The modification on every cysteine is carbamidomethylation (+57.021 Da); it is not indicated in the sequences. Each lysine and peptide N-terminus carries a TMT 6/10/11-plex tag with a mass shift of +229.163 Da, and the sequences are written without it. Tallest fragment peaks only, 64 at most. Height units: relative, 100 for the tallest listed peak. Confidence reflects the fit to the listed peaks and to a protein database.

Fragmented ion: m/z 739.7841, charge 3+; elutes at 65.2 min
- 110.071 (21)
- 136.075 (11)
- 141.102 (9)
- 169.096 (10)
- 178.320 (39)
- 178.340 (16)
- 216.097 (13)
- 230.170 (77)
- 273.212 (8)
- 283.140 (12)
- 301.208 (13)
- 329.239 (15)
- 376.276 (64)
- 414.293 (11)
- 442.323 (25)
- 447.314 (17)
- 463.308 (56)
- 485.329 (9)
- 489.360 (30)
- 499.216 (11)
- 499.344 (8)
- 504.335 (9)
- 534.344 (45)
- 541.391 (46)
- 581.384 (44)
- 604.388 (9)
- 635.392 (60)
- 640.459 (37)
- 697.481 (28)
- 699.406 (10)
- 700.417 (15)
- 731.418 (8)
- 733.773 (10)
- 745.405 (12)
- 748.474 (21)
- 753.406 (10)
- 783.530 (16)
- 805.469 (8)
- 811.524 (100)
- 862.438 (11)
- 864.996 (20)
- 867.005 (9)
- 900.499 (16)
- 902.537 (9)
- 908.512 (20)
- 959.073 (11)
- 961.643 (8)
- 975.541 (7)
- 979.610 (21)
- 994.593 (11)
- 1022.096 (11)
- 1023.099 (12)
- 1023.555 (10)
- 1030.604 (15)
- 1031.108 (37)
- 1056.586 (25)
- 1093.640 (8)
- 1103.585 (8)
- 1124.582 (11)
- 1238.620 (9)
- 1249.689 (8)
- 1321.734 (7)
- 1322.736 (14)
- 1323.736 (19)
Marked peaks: 230.170 [whole tag], 273.212 [a1+], 301.208 [b1+], 376.276 [y1+], 414.293 [b2+], 485.329 [b3+], 489.360 [y2+], 581.384 [y6++], 604.388 [y3+], 700.417 [b5+], 733.773 [precursor-H2O+++], 864.996 [b12++], 867.005 [y11++], 902.537 [y12++], 959.073 [y13++], 961.643 [y4+], 1056.586 [b8+]
Peptide matches:
#1 ALASQLQDSLKDLK (confidence 99%)
Calculated mass: 2216.3349 Da
Precursor error: -2.0 ppm
Explained intensity: 29%
Bond coverage: 9 of 13
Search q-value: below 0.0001
Neutral mass: 2216.330 Da

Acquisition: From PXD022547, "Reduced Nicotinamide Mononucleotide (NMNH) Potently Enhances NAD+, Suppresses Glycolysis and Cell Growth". Species: Homo sapiens. Experimental condition: material: cultured cells. Proteolytic enzyme: trypsin. Instrument: Orbitrap Fusion Lumos; fragmentation: HCD.